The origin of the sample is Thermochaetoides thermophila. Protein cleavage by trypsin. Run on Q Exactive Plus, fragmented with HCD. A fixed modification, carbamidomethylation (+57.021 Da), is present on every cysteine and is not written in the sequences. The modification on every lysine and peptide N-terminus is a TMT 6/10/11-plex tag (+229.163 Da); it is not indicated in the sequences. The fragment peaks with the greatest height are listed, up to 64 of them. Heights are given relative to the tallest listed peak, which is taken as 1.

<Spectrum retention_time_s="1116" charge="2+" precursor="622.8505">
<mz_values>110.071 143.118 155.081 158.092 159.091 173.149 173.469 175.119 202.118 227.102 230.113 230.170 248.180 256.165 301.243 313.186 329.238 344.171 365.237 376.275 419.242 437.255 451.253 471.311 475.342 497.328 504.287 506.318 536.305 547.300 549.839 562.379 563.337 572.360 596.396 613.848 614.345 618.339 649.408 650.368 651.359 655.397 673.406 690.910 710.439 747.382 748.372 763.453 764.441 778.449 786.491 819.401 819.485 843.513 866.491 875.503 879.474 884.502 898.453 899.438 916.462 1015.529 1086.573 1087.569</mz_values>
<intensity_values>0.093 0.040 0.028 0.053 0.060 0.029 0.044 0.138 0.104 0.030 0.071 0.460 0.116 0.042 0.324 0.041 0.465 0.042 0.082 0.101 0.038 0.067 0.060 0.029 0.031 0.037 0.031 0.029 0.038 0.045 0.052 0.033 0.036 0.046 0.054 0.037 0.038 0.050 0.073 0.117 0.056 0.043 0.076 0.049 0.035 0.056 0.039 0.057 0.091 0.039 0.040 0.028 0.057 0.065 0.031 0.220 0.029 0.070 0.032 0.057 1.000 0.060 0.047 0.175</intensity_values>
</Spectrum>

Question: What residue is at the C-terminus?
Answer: That is arginine (R).

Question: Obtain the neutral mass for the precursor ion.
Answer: 1243.686 Da, found by subtracting 1.00728 from the m/z and multiplying the difference by 2.

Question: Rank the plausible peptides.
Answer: VPAVNSSWR
Probability: 99%
Also possible: none

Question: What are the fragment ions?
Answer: 175.119 y1, 748.372 y6, 819.401 y7, 916.462 y8, 329.238 b1, 497.328 b3, 596.396 b4, 710.439 b5, 884.502 b7, 158.092 y1-NH3, 344.171 y2-NH3, 898.453 y8-H2O, 899.438 y8-NH3, 866.491 b7-H2O, 301.243 a1, 613.848 prec-H2O++, 159.091 immonium W, 230.170 tag ion, 614.345 prec-H2O++ isotope

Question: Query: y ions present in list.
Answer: y1, y6, y7 and y8.